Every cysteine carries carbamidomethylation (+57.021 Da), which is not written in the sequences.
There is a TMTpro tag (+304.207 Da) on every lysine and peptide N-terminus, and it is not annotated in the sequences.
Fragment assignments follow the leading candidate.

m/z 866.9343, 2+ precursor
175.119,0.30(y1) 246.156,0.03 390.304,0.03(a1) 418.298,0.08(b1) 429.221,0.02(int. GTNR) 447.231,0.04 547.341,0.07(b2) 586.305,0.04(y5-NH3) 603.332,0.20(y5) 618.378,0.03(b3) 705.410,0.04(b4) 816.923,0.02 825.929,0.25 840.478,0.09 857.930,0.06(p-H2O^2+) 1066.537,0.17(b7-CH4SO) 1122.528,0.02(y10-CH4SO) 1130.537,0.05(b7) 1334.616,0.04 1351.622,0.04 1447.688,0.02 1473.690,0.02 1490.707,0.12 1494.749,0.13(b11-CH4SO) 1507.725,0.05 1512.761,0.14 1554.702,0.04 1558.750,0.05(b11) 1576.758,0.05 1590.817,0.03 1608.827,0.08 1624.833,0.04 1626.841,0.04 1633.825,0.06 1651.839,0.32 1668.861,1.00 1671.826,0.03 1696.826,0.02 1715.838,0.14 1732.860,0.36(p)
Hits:
1) IEASYM[Oxidation]DGTNRR - near certain
Mods: oxidation on M6
Formula: C65[13C]7H118N20[15N]2O25S
Intensity explained: 38%
Bonds covered: 6 of 11
Source protein: Nidogen-1 (NID1, A0A9F2R418)
Position in protein: 1090-1101
Neutral mass: 1731.854 Da

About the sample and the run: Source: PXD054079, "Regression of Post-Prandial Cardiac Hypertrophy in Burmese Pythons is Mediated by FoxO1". Organism: Python bivittatus. Recorded for this sample: material: heart ventricle tissue; mixed: pooled feeding timepoints (TMT multiplex). The digestion used trypsin. Data were collected on Q Exactive HF-X. These are deconvoluted peaks, so an ion of higher charge, the precursor included, can appear at its 1+ m/z.